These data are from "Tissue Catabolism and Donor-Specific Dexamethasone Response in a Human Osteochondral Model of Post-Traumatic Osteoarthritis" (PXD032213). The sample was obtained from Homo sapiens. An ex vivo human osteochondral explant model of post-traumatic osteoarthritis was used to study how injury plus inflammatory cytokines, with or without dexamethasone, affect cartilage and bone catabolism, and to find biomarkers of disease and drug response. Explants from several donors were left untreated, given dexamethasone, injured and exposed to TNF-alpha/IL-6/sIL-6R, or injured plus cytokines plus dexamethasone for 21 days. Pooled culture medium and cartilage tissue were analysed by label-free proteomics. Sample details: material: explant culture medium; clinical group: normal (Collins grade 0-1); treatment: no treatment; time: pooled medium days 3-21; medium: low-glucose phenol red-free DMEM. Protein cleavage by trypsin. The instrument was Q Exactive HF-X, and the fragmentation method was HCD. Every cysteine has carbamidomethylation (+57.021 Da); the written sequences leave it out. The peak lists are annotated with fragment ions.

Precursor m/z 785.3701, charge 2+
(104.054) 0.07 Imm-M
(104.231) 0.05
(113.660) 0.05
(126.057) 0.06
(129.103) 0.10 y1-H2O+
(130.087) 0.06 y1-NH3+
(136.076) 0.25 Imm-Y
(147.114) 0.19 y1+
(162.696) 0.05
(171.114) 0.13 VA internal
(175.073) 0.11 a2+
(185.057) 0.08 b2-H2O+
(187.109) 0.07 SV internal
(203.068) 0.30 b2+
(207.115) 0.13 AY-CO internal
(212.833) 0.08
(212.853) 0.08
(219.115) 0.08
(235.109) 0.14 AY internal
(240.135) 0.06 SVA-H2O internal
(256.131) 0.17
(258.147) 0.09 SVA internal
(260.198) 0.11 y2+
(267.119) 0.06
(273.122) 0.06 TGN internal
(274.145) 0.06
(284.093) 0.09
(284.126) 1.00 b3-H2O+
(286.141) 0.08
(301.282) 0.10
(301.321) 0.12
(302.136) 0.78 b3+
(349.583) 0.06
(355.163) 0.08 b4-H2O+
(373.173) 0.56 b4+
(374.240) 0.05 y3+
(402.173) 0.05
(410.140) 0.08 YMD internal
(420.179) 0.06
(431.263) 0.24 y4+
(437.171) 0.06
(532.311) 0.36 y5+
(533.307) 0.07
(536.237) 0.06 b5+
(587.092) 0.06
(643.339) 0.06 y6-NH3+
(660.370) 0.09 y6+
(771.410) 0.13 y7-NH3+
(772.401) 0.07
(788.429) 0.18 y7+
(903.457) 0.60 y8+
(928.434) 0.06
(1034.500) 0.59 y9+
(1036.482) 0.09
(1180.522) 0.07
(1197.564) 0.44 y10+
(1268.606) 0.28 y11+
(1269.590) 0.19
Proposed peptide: N(deam)SVAYMDQQTGNLK (0.98)
PTMs: deamidation on N1 | Formula: C65H104N18O25S | Monoisotopic mass: 1568.7141 Da | Matched intensity: 79% | Bond coverage: 12 of 13 | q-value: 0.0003 | Precursor neutral mass: 1568.726 Da | Residues the ladder does not order: N1-S2